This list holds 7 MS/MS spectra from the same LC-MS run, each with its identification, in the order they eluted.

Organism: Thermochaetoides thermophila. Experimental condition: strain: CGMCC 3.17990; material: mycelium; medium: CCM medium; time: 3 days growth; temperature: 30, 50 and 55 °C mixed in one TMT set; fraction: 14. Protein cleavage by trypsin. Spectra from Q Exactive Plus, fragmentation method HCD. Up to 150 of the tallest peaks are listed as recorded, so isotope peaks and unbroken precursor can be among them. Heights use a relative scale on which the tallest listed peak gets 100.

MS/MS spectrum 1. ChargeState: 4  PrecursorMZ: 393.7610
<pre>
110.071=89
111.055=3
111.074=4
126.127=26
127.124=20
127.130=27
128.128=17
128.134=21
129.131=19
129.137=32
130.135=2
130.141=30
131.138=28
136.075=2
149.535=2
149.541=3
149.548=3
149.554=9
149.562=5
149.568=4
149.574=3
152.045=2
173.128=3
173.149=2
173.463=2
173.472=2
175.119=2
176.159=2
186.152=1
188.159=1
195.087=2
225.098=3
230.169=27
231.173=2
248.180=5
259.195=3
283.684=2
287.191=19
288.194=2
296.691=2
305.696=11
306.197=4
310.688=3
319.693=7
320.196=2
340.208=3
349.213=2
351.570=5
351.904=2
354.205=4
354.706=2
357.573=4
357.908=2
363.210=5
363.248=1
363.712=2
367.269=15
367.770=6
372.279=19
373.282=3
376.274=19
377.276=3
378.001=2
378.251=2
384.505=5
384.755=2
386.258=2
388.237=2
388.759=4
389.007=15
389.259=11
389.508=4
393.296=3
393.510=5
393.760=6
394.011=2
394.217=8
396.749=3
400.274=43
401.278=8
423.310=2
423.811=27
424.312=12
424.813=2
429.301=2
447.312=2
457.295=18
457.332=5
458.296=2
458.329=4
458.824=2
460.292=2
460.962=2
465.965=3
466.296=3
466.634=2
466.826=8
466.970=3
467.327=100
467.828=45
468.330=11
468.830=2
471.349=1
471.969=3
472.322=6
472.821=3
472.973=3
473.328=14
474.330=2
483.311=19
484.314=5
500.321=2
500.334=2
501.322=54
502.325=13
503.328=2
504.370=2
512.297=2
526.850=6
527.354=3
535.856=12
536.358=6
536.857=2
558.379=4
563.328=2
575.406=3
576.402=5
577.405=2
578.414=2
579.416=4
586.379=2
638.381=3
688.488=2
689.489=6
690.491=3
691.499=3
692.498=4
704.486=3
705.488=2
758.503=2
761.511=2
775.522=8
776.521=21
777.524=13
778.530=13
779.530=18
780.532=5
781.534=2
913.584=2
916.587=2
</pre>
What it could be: {"[TMT6plex]-GLTHSLK[TMT6plex]K[TMT6plex] with an M+1 precursor": "99%"}
Mods: a TMT 6/10/11-plex tag on the N-terminus, a TMT 6/10/11-plex tag on K7 and a TMT 6/10/11-plex tag on K8; Matched intensity: 73%; Bonds covered: 7 of 7; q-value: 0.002; Protein match: Uncharacterized protein (CTHT_0046390, G0S9M1); Organism: Chaetomium thermophilum; Precursor neutral mass: 1571.015 Da (M+1 peak)
Peaks accounted for:
ion	m/z
y_4^2	467.327
imm. H	110.071
b_3	501.322
y_4^2 iso1	467.828
b_2	400.274
tag reporter	129.137
tag reporter	130.141
tag reporter	131.138
y_3^2	423.811
tag reporter	127.130
intact tag	230.169
tag reporter	126.127
tag reporter	128.134
tag reporter	127.124
y_1	376.274
b_1	287.191
b_3-18	483.311
tag reporter	129.131
a_2	372.279
tag reporter	128.128
y_2^2	367.269
precursor-18^4	389.007
a_3	473.328
b_3 iso1	502.325
y_5^2	535.856
y_3^2 iso1	424.312
y_4^2 iso2	468.330
precursor-18^4 iso1	389.259
b_2 iso1	401.278
b_4^2	319.693
precursor^4 iso1	393.760
y_5^2 iso1	536.358
y_2^2 iso1	367.770
y_5-18^2	526.850
precursor^4	393.510
b_5^2	363.210
b_3-18 iso1	484.314
y_5^3	357.573
imm. H iso1	111.074
b_5-18^2	354.205
internal SLK[TMT6plex]	558.379
precursor-18^4 iso2	389.508
a_2 iso1	373.282
y_1 iso1	377.276
b_4-18^2	310.688
y_5-18^2 iso1	527.354
b_4	638.381
a_1	259.195
internal HS	225.098
a_3 iso1	474.330
y_5^3 iso1	357.908
b_4^2 iso1	320.196
tag reporter	130.135
precursor^4 iso2	394.011
b_3 iso2	503.328
b_1 iso1	288.194
y_3^2 iso2	424.813
intact tag iso1	231.173
b_5^2 iso1	363.712
y_6^2	586.379
b_5-18^2 iso1	354.706
y_4^2 iso3	468.830
y_5^2 iso2	536.857
internal LK[TMT6plex]	471.349

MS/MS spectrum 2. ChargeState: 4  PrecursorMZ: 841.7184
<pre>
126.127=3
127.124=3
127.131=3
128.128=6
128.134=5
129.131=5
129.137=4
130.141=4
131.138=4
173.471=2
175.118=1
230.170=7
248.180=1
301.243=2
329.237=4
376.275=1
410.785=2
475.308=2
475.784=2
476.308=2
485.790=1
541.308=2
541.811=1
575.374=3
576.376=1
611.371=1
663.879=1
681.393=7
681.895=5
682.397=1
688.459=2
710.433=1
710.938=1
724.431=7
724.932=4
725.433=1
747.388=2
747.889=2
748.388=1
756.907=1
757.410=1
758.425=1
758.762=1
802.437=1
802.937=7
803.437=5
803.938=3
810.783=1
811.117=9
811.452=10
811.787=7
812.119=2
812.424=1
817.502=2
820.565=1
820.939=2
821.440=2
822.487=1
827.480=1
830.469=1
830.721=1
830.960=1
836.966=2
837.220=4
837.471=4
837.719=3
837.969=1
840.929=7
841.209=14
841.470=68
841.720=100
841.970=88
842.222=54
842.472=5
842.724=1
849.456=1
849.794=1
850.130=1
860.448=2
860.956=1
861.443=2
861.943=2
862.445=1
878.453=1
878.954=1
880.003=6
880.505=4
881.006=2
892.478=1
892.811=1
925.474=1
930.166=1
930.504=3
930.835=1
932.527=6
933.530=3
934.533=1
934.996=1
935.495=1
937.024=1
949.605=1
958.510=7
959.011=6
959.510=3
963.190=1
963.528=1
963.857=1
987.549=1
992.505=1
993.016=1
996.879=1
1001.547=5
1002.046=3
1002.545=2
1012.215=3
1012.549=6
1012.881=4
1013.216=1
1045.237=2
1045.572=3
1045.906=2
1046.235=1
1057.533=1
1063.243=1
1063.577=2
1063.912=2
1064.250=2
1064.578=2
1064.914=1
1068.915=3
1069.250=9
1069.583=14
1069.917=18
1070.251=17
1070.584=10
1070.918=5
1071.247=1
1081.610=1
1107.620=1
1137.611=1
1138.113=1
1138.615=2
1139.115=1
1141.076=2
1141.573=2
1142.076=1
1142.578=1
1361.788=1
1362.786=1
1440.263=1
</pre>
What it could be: {"[TMT6plex]-VFVIEDGTK[TMT6plex]PVDGGEPWEESK[TMT6plex]K[TMT6plex] with an M+1 precursor": "99%"}
Mods: a TMT 6/10/11-plex tag on the N-terminus, a TMT 6/10/11-plex tag on K9, a TMT 6/10/11-plex tag on K21 and a TMT 6/10/11-plex tag on K22; Matched intensity: 75%; Bonds covered: 15 of 21; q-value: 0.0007; Protein match: nicotinamidase (CTHT_0055280, G0SBY9); Organism: Chaetomium thermophilum; Precursor neutral mass: 3362.844 Da (M+1 peak)
Peaks accounted for:
ion	m/z
precursor^4 iso1	841.720
precursor^4 iso2	841.970
precursor^4	841.470
precursor^4 iso3	842.222
y_16^3 iso1	811.452
y_16^3	811.117
y_13^2	958.510
y_7^2	681.393
intact tag	230.170
y_10^2	802.937
y_16^3 iso2	811.787
b_9^2	724.431
b_6	932.527
y_13^2 iso1	959.011
tag reporter	128.128
y_21^3 iso1	1012.549
b_12^2	880.003
tag reporter	128.134
tag reporter	129.131
y_10^2 iso1	803.437
b_15^2	1001.547
y_7^2 iso1	681.895
b_9^2 iso1	724.932
tag reporter	131.138
b_12^2 iso1	880.505
b_1	329.237
tag reporter	130.141
tag reporter	129.137
precursor-17^4 iso1	837.471
precursor-17^4	837.220
y_21^3 iso2	1012.881
y_21^3	1012.215
tag reporter	127.131
b_15^2 iso1	1002.046
tag reporter	126.127
y_10^2 iso2	803.938
b_3	575.374
tag reporter	127.124
precursor-17^4 iso2	837.719
y_13^2 iso2	959.510
b_6 iso1	933.530
y_19^3 iso1	930.504
b_12^2 iso2	881.006
precursor-18^4	836.966
y_16^3 iso3	812.119
b_15^2 iso2	1002.545
y_11^2	860.448
y_4^2	475.308
y_3^2	410.785
a_1	301.243
b_5	817.502
b_4	688.459
y_1	376.275
y_21^3 iso3	1013.216
y_14^3 iso1	758.762
y_18^3 iso1	892.811
y_11^2 iso1	860.956
b_9^2 iso2	725.433
y_17^3 iso1	849.794
y_19^3 iso2	930.835
precursor-17^4 iso3	837.969
y_19^3	930.166
y_17^3	849.456
y_7^2 iso2	682.397
y_14^3	758.425
y_18^3	892.478
y_17^3 iso2	850.130
y_7	1361.788
y_3	820.565
y_20^3 iso2	963.857
y_4	949.605
y_20^3 iso1	963.528
b_3 iso1	576.376
y_20^3	963.190
b_6 iso2	934.533
y_7 iso1	1362.786
b_14^2	937.024
b_11^2	822.487

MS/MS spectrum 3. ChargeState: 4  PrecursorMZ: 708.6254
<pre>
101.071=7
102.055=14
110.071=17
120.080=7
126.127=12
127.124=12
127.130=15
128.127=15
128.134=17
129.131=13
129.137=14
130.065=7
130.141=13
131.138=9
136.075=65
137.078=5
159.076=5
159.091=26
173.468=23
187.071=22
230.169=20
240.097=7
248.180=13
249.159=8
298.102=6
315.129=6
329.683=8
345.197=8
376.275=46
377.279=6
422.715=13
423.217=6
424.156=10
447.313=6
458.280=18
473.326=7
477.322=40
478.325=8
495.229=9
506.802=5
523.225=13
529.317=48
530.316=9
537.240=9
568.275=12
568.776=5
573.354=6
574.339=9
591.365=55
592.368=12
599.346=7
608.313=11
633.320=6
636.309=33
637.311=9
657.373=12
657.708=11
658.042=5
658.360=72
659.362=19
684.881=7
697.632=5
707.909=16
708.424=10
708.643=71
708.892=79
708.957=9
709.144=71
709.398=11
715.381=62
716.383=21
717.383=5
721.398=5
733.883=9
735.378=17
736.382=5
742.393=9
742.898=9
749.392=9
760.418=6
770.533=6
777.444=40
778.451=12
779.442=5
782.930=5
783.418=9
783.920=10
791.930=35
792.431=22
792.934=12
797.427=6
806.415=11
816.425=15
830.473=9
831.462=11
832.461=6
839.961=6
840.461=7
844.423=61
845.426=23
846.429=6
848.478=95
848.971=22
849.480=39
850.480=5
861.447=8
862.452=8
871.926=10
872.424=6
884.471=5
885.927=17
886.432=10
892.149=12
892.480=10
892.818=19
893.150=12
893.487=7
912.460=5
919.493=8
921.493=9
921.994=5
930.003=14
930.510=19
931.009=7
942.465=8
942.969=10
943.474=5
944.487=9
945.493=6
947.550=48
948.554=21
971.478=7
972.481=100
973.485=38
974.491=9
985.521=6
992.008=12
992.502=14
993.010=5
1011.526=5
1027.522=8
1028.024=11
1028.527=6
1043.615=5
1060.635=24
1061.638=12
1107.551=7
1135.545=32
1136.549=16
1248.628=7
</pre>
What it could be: {"[TMT6plex]-DLAEGEQYIVDNGHLVAWNTK[TMT6plex] with an M+1 precursor": "99%"}
Mods: a TMT 6/10/11-plex tag on the N-terminus and a TMT 6/10/11-plex tag on K21; Matched intensity: 70%; Bonds covered: 19 of 20; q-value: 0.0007; Protein match: Altered inheritance of mitochondria protein 24, mitochondrial (CTHT_0051310, G0SDC7); Organism: Chaetomium thermophilum; Precursor neutral mass: 2830.472 Da (M+1 peak)
Peaks accounted for:
ion	m/z
b_7	972.481
y_5	848.478
b_4	658.360
imm. Y	136.075
b_5	715.381
b_6	844.423
y_3	591.365
b_3	529.317
y_6	947.550
y_1	376.275
y_4	777.444
y_2	477.322
y_5 iso1	849.480
b_7 iso1	973.485
y_12^2	791.930
b_8	1135.545
imm. W	159.091
y_7	1060.635
b_6 iso1	845.426
internal EG	187.071
y_12^2 iso1	792.431
y_6 iso1	948.554
b_5 iso1	716.383
intact tag	230.169
b_4 iso1	659.362
y_14^2 iso1	930.510
b_2	458.280
imm. H	110.071
tag reporter	128.134
b_14^2	885.927
b_8 iso1	1136.549
tag reporter	127.130
tag reporter	128.127
a_6	816.425
imm. E	102.055
y_14^2	930.003
b_16^2 iso1	992.502
tag reporter	129.137
tag reporter	129.131
tag reporter	130.141
y_12^2 iso2	792.934
y_7 iso1	1061.638
y_4 iso1	778.451
tag reporter	126.127
y_3 iso1	592.368
tag reporter	127.124
b_16^2	992.008
b_17^2 iso1	1028.024
y_5-17	831.462
b_14^2 iso1	886.432
b_15^2 iso1	942.969
y_12-17^2 iso1	783.920
internal DNGH	424.156
y_12-17^2	783.418
b_7 iso2	974.491
y_11^2	742.393
tag reporter	131.138
y_11-17^2	733.883
y_11^2 iso1	742.898
b_3 iso1	530.316
y_14-17^2	921.493
y_5-18	830.473
a_7	944.487
y_3-17	574.339
b_1	345.197
y_2 iso1	478.325
b_15^2	942.465
b_17^2	1027.522
y_14^2 iso2	931.009
y_10^2	684.881
y_13-17^2 iso1	840.461
imm. Q	101.071
a_8	1107.551
y_8^2	599.346
b_9	1248.628
y_13-17^2	839.961
b_17^2 iso2	1028.527
internal GEQ	315.129
y_4-17	760.418
y_3-18	573.354
y_15-17^2	985.521
b_6 iso2	846.429
y_5-17 iso1	832.461
a_7 iso1	945.493
y_1 iso1	377.279
y_12-18^2	782.930
b_16^2 iso2	993.010
b_5 iso2	717.383
y_5 iso2	850.480
b_15^2 iso2	943.474
y_14-17^2 iso1	921.994
y_7-17	1043.615
imm. Y iso1	137.078
internal EG-28	159.076

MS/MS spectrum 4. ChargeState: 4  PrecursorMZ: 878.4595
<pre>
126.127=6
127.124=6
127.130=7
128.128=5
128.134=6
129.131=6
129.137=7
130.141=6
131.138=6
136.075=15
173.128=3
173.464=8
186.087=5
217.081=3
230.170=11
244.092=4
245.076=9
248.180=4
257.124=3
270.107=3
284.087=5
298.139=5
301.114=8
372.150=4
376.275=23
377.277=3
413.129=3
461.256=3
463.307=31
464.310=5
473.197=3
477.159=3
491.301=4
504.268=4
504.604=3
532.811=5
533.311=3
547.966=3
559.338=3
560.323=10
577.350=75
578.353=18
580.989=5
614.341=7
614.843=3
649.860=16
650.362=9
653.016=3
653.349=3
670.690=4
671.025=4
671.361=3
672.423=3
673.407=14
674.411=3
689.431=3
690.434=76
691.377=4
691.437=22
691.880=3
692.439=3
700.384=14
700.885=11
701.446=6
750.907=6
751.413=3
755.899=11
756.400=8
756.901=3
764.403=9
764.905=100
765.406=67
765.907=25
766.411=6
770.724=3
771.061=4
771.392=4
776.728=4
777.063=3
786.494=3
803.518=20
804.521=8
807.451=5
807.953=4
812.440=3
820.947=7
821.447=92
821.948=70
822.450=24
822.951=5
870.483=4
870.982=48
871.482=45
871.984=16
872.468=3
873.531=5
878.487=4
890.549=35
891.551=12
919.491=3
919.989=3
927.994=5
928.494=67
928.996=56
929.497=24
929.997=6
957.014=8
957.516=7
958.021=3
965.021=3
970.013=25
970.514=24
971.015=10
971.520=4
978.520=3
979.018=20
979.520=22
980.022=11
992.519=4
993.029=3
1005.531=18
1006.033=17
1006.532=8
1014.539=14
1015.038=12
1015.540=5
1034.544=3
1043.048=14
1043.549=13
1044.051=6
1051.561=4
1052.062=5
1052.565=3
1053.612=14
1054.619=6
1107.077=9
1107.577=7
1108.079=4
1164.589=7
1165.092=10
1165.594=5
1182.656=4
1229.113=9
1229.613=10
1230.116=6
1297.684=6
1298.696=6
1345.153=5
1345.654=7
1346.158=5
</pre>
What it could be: {"[TMT6plex]-YK[TMT6plex]GQEYATEIVDTAGQDEYSILNSK[TMT6plex] with an M+1 precursor": "99%"}
Mods: a TMT 6/10/11-plex tag on the N-terminus, a TMT 6/10/11-plex tag on K2 and a TMT 6/10/11-plex tag on K25; Matched intensity: 89%; Bonds covered: 20 of 24; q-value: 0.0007; Protein match: Putative GTP-binding protein (CTHT_0028020, G0S7G1); Organism: Chaetomium thermophilum; Precursor neutral mass: 3509.809 Da (M+1 peak)
Peaks accounted for:
ion	m/z
b_9^2	764.905
b_10^2	821.447
y_4	690.434
y_3	577.350
b_10^2 iso1	821.948
b_12^2	928.494
b_9^2 iso1	765.406
b_12^2 iso1	928.996
b_11^2	870.982
b_11^2 iso1	871.482
y_6	890.549
y_2	463.307
b_9^2 iso2	765.907
b_13-18^2	970.013
b_13-18^2 iso1	970.514
b_10^2 iso2	822.450
b_12^2 iso2	929.497
y_1	376.275
y_4 iso1	691.437
b_13^2 iso1	979.520
b_13^2	979.018
y_5	803.518
b_14-18^2	1005.531
y_3 iso1	578.353
b_14-18^2 iso1	1006.033
b_11^2 iso2	871.984
b_7^2	649.860
imm. Y	136.075
b_15^2	1043.048
b_14^2	1014.539
y_7	1053.612
b_8^2	700.384
y_4-17	673.407
b_15^2 iso1	1043.549
b_14^2 iso1	1015.038
y_6 iso1	891.551
b_9-18^2	755.899
intact tag	230.170
b_13^2 iso2	980.022
b_8^2 iso1	700.885
y_3-17	560.323
b_17^2 iso1	1165.092
b_18^2 iso1	1229.613
b_13-18^2 iso2	971.015
b_18^2	1229.113
b_7^2 iso1	650.362
internal DE	245.076
b_16^2	1107.077
b_9-18^2 iso1	756.400
internal GQD	301.114
b_14-18^2 iso2	1006.532
y_5 iso1	804.521
b_20-18^2 iso1	1345.654
b_17^2	1164.589
tag reporter	129.137
b_16^2 iso1	1107.577
tag reporter	127.130
b_6^2	614.341
tag reporter	131.138
tag reporter	130.141
tag reporter	126.127
tag reporter	128.134
y_7 iso1	1054.619
b_12^2 iso3	929.997
tag reporter	127.124
b_9^2 iso3	766.411
b_18^2 iso2	1230.116
y_9 iso1	1298.696
y_9	1297.684
b_15^2 iso2	1044.051
tag reporter	129.131
b_10^2 iso3	822.951
y_6-17	873.531
b_20-18^2	1345.153
tag reporter	128.128
b_20-18^2 iso2	1346.158
y_2 iso1	464.310
b_5^2	532.811
b_17^2 iso2	1165.594
internal GQ	186.087
b_14^2 iso2	1015.540
b_8-18^2	691.377
internal AGQD	372.150
b_16^2 iso2	1108.079
internal QD	244.092
b_13-18^2 iso3	971.520
y_8	1182.656
y_1 iso1	377.277
y_5-17	786.494
b_5^2 iso1	533.311
y_4 iso2	692.439
b_8-18^2 iso1	691.880
internal AGQ	257.124
internal DT	217.081
y_4-18	672.423
y_4-17 iso1	674.411
b_10-18^2	812.440
b_12-18^2 iso1	919.989
b_6^2 iso1	614.843
y_3-18	559.338
b_9-18^2 iso2	756.901
b_12-18^2	919.491

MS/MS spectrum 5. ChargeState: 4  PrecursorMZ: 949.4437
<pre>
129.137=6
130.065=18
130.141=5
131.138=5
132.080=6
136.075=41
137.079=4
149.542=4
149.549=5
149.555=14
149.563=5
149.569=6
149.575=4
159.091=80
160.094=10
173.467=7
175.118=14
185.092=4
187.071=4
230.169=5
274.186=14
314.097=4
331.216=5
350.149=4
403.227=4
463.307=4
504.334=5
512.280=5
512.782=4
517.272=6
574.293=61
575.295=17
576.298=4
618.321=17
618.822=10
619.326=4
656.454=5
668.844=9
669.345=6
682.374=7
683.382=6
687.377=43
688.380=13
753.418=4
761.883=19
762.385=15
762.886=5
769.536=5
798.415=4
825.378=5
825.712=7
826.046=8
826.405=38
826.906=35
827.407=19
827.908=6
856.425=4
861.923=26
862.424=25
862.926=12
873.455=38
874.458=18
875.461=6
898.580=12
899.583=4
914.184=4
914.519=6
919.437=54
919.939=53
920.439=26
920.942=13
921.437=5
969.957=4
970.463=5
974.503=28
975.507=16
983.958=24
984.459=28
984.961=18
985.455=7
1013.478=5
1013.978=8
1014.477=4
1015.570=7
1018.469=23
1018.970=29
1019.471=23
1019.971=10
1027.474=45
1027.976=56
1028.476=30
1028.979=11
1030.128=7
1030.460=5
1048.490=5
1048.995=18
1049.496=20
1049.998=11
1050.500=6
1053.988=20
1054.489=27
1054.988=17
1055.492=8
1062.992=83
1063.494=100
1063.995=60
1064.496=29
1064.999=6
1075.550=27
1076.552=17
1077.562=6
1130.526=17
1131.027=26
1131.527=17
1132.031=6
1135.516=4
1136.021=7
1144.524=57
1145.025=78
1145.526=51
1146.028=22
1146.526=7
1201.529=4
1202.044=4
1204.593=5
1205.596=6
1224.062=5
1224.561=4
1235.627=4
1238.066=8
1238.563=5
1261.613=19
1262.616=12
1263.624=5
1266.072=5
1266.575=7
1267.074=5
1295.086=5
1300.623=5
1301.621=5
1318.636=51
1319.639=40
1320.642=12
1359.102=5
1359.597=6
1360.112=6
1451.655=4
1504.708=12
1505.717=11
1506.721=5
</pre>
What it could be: {"[TMT6plex]-TFGFAGGRPDTWEADESAYWGGETTWLGNEVR with an M+3 precursor": "99%"}
Mods: a TMT 6/10/11-plex tag on the N-terminus; Matched intensity: 84%; Bonds covered: 26 of 31; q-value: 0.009; Protein match: Catalase-peroxidase (katG, G0SFS6); Organism: Chaetomium thermophilum; Precursor neutral mass: 3793.746 Da (M+3 peak)
Peaks accounted for:
ion	m/z
b_18^2 iso1	1063.494
b_18^2	1062.992
imm. W	159.091
b_19^2 iso1	1145.025
y_5	574.293
b_18^2 iso2	1063.995
b_19^2	1144.524
b_17^2 iso1	1027.976
b_15^2	919.437
b_15^2 iso1	919.939
b_19^2 iso2	1145.526
y_12	1318.636
b_17^2	1027.474
y_6	687.377
imm. Y	136.075
y_12 iso1	1319.639
y_7	873.455
b_13^2	826.405
b_13^2 iso1	826.906
b_17^2 iso2	1028.476
b_17-18^2 iso1	1018.970
b_18^2 iso3	1064.496
b_16^2 iso1	984.459
y_8	974.503
b_18-18^2 iso1	1054.489
y_9	1075.550
b_15^2 iso2	920.439
b_14^2	861.923
b_14^2 iso1	862.424
b_16^2	983.958
b_17-18^2	1018.469
b_17-18^2 iso2	1019.471
b_19^2 iso3	1146.028
b_18-18^2	1053.988
b_13^2 iso2	827.407
y_11	1261.613
b_12^2	761.883
y_7 iso1	874.458
b_16^2 iso2	984.961
b_10^2	618.321
y_9 iso1	1076.552
b_18-18^2 iso2	1054.988
y_5 iso1	575.295
y_8 iso1	975.507
b_12^2 iso1	762.385
y_2	274.186
y_1	175.118
y_6 iso1	688.380
b_15^2 iso3	920.942
y_11 iso1	1262.616
y_12 iso2	1320.642
y_13	1504.708
b_14^2 iso2	862.926
b_17^2 iso3	1028.979
y_13 iso1	1505.717
b_17-18^2 iso3	1019.971
b_10^2 iso1	618.822
imm. W iso1	160.094
b_11^2	668.844
b_18-18^2 iso3	1055.492
b_4	682.374
b_21^2 iso1	1266.575
b_16^2 iso3	985.455
tag reporter	129.137
y_4	517.272
y_7 iso2	875.461
y_10 iso1	1205.596
b_4 iso1	683.382
b_23^2 iso1	1359.597
b_11^2 iso1	669.345
y_9 iso2	1077.562
b_13^2 iso3	827.908
y_12-18	1300.623
b_21^2 iso2	1267.074
y_11 iso2	1263.624
tag reporter	131.138
tag reporter	130.141
y_10	1204.593
intact tag	230.169
b_1	331.216
y_13 iso2	1506.721
b_8^2	512.280
y_12-18 iso1	1301.621
b_21^2	1266.072
b_23^2	1359.102
b_12^2 iso2	762.886
internal YW	350.149
b_10^2 iso2	619.326
b_10	1235.627
y_5 iso2	576.298
internal AD	187.071
y_7-17	856.425
y_3	403.227
imm. Y iso1	137.079
b_8^2 iso1	512.782
b_5	753.418

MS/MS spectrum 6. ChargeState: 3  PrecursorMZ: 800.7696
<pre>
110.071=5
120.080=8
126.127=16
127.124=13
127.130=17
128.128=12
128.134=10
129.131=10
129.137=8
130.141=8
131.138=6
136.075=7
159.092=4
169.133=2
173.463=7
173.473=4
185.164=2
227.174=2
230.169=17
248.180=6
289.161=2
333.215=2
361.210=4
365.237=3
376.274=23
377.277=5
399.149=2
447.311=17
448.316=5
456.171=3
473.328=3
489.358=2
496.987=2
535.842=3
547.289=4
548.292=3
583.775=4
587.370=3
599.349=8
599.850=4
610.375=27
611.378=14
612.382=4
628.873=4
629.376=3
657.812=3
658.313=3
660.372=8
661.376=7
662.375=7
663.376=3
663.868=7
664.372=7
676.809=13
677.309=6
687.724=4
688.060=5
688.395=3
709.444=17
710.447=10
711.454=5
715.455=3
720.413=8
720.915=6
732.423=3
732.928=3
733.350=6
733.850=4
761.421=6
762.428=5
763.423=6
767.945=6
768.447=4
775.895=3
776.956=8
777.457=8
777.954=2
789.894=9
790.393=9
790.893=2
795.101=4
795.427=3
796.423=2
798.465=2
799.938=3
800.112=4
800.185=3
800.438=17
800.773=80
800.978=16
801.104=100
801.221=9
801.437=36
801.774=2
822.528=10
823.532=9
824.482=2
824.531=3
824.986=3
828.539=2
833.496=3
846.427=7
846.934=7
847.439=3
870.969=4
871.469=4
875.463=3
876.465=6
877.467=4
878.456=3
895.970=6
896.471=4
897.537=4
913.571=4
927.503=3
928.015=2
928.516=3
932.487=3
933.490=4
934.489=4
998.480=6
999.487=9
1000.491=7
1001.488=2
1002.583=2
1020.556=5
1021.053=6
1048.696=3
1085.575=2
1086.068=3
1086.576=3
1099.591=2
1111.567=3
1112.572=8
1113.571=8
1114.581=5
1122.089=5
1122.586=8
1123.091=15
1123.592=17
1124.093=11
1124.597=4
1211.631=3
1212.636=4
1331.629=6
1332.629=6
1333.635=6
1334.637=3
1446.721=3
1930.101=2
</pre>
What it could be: {"[TMT6plex]-MWITNGPDADLIIVYAK[TMT6plex] + a sodium ion in place of a proton (+21.982 Da) (site open)": "90%"}
Protein match: Isovaleryl-CoA dehydrogenase-like protein (CTHT_0013310, G0S1E5); Organism: Chaetomium thermophilum; Precursor neutral mass: 2399.287 Da
Peaks accounted for:
ion	m/z
precursor^3 iso1	801.104
precursor^3	800.773
precursor^3 iso2	801.437
y_3	610.375
y_1	376.274
intact tag	230.169
y_4	709.444
y_2	447.311
tag reporter	127.130
tag reporter	126.127
y_3 iso1	611.378
tag reporter	127.124
tag reporter	128.128
tag reporter	128.134
y_5	822.528
y_4 iso1	710.447
tag reporter	129.131
y_5 iso1	823.532
tag reporter	130.141
tag reporter	129.137
b_3	660.372
imm. Y	136.075
tag reporter	131.138
y_16^2 iso1	1021.053
y_12^2	763.423
b_4	761.421
y_4 iso2	711.454
y_1 iso1	377.277
b_4 iso1	762.428
y_16^2	1020.556
y_2 iso1	448.316
b_2	547.289
y_3 iso2	612.382
imm. W	159.092
b_1	361.210
precursor-17^3	795.101
y_14^2 iso1	871.469
y_14^2	870.969
b_5	875.463
y_7	1048.696
b_6	932.487
b_2 iso1	548.292
y_15^2	927.503
y_5 iso2	824.531
precursor^3 iso3	801.774
a_1	333.215

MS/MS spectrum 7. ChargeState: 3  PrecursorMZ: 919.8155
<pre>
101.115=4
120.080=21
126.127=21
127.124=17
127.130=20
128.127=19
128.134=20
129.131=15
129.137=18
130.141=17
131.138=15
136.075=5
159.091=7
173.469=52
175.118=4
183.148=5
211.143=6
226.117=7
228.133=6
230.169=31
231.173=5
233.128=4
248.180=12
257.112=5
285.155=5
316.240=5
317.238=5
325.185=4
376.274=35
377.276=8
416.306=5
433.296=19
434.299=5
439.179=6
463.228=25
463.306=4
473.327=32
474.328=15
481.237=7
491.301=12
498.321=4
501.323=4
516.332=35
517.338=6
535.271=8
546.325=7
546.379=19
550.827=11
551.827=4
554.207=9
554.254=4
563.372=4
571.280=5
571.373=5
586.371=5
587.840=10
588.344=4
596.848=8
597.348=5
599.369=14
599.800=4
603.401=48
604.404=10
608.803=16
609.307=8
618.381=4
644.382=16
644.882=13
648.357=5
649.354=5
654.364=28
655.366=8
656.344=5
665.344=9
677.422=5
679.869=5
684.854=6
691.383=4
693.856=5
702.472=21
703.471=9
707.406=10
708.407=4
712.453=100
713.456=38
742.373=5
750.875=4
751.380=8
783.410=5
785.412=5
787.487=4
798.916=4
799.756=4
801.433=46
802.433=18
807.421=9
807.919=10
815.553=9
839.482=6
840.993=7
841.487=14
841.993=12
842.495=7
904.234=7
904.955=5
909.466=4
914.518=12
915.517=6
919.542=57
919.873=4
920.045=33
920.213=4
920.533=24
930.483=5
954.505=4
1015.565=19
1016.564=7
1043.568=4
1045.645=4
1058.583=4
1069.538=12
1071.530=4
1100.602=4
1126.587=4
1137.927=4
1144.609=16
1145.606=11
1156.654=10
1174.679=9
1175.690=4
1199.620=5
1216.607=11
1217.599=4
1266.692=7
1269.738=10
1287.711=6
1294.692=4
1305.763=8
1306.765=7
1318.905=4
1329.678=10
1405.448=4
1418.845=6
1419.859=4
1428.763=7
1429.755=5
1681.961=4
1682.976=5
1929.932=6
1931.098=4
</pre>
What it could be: {"K[TMT6plex]GTPPEDDFLGNLETLFYDK[TMT6plex]": "95%"}
Mods: a TMT 6/10/11-plex tag on K1 and a TMT 6/10/11-plex tag on K20; Matched intensity: 40%; Bonds covered: 15 of 19; Protein match: beta-glucosidase (CTHT_0070390, G0SHK8); Organism: Chaetomium thermophilum; Precursor neutral mass: 2756.425 Da
Peaks accounted for:
ion	m/z
y_4	801.433
y_1	376.274
b_3	516.332
intact tag	230.169
y_3	654.364
imm. F	120.080
tag reporter	126.127
tag reporter	127.130
tag reporter	128.134
tag reporter	128.127
y_6	1015.565
tag reporter	129.137
y_4 iso1	802.433
tag reporter	127.124
tag reporter	130.141
y_7	1144.609
b_9^2	608.803
tag reporter	131.138
tag reporter	129.131
y_2	491.301
b_8	1069.538
y_5	914.518
y_7 iso1	1145.606
b_9	1216.607
b_13^2 iso1	807.919
b_10	1329.678
b_10^2	665.344
internal PPEDD	554.207
b_13^2	807.421
y_3 iso1	655.366
b_9^2 iso1	609.307
b_8^2	535.271
y_1 iso1	377.276
y_6 iso1	1016.564
y_10	1428.763
b_6	839.482
y_5 iso1	915.517
b_11-18^2	684.854
b_3 iso1	517.338
internal PPED	439.179
y_10 iso1	1429.755
b_10-18^2	656.344
b_12-17^2	742.373
imm. Y	136.075
b_11^2	693.856
intact tag iso1	231.173
internal LGN	285.155
b_3-18	498.321
y_7-18	1126.587
b_12^2	750.875
b_9-18^2	599.800
b_13-17^2	798.916
b_7	954.505